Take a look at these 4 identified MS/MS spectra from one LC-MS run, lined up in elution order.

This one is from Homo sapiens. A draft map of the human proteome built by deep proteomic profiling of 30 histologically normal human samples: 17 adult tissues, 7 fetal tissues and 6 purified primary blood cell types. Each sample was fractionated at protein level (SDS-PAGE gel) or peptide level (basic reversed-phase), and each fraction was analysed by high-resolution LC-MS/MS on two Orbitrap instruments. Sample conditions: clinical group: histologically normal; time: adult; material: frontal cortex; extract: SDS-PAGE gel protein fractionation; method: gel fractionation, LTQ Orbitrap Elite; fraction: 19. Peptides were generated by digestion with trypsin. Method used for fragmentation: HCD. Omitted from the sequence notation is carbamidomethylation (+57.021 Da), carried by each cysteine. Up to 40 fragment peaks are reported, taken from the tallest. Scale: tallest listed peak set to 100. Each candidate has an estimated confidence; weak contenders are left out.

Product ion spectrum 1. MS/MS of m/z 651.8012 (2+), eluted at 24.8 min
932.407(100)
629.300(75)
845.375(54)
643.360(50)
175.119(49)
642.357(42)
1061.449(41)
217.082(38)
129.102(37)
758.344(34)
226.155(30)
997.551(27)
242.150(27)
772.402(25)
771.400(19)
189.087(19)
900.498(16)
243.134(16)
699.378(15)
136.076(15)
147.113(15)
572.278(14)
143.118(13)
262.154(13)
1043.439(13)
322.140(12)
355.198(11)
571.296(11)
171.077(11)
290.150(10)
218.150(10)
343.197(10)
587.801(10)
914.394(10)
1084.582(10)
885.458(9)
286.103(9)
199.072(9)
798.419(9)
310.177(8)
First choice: AGLESSEGGGGPER
P(correct): 99%
Could also be: none
Protein's organism: Homo sapiens | Neutral mass: 1301.588 Da
Peak identities: 932.41 is y10 | 629.30 is y7 | 175.12 is y1 | 1061.45 is y11 | 217.08 is internal-ES | 758.34 is y8 | 242.15 is b3 | 189.09 is internal-ES-CO | 243.13 is internal-LE | 572.28 is y6 | 1043.44 is y11-H2O | 914.39 is y10-H2O | 199.07 is internal-ES-H2O

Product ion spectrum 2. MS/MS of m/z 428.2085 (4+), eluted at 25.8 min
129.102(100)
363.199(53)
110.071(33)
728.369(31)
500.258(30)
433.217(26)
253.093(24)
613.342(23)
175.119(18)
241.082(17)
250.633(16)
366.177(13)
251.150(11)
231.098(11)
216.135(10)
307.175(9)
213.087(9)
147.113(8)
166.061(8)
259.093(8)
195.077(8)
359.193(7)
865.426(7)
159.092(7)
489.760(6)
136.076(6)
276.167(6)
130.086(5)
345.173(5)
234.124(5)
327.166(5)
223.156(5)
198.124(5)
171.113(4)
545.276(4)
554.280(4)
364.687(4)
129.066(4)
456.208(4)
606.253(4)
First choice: SKEEQ[Deamidated]ELHDIHSTR
P(correct): 95%
Could also be: none
Protein's organism: Homo sapiens | Neutral mass: 1708.805 Da
Peak identities: 363.20 is y3 | 110.07 is immonium H | 728.37 is y6 | 500.26 is y4 | 433.22 is y7++ | 253.09 is internal-HD | 613.34 is y5 | 175.12 is y1 | 241.08 is internal-EE-H2O | 250.63 is y4++ | 366.18 is internal-LHD | 251.15 is internal-LH | 231.10 is internal-EE-CO | 216.14 is b2 | 307.18 is y5++ | 259.09 is internal-EE | 865.43 is y7 | 489.76 is y8++ | 276.17 is y2 | 345.17 is b3 | 327.17 is b3-H2O | 223.16 is internal-LH-CO | 198.12 is b2-H2O | 545.28 is y9-H2O++ | 554.28 is y9++ | 364.69 is y6++ | 456.21 is b4-H2O

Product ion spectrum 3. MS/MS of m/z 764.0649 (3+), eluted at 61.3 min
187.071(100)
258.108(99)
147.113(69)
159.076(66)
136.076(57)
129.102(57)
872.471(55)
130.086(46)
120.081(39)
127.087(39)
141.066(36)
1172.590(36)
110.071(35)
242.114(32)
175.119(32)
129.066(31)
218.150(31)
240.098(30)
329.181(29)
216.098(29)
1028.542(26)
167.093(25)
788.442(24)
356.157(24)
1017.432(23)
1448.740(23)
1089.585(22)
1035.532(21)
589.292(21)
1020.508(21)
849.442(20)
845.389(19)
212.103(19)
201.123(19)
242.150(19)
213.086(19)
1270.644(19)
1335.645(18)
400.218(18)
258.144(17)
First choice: GEAAASQLILYHYPELKEEK picked at isotope +1
P(correct): 90%
Could also be: none
Protein's organism: Homo sapiens | Neutral mass: 2289.173 Da (M+1 peak)
Peak identities: 187.07 is b2 | 258.11 is b3 | 147.11 is y1 | 159.08 is a2 | 136.08 is immonium Y | 129.10 is y1-H2O | 872.47 is y7 | 130.09 is y1-NH3 | 1172.59 is y9 | 110.07 is immonium H | 240.10 is b3-H2O | 329.18 is internal-SQL | 216.10 is internal-SQ | 1448.74 is y11 | 1035.53 is y8 | 242.15 is internal-QL | 1335.65 is y10 | 400.22 is internal-ASQL | 258.14 is y2-H2O

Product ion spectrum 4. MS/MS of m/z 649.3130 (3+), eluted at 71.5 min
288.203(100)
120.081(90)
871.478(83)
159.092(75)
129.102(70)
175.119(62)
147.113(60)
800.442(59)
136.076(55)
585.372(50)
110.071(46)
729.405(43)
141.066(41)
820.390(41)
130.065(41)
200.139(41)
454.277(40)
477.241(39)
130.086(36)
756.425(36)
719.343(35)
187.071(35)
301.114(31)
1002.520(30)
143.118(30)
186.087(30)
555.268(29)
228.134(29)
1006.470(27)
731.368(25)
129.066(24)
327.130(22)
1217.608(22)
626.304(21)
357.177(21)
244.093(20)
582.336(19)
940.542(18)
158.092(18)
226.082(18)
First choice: GGAGENLENTMAAFQHAVK picked at isotope +1
P(correct): 90%
Could also be: none
Protein's organism: Homo sapiens | Neutral mass: 1944.917 Da (M+1 peak)
Peak identities: 120.08 is immonium F | 871.48 is y8 | 129.10 is y1-H2O | 147.11 is y1 | 800.44 is y7 | 110.07 is immonium H | 729.41 is y6 | 454.28 is y4 | 130.09 is y1-NH3 | 301.11 is internal-GEN | 1002.52 is y9 | 186.09 is b3 | 1217.61 is y11 | 357.18 is internal-ENL | 582.34 is y5 | 158.09 is a3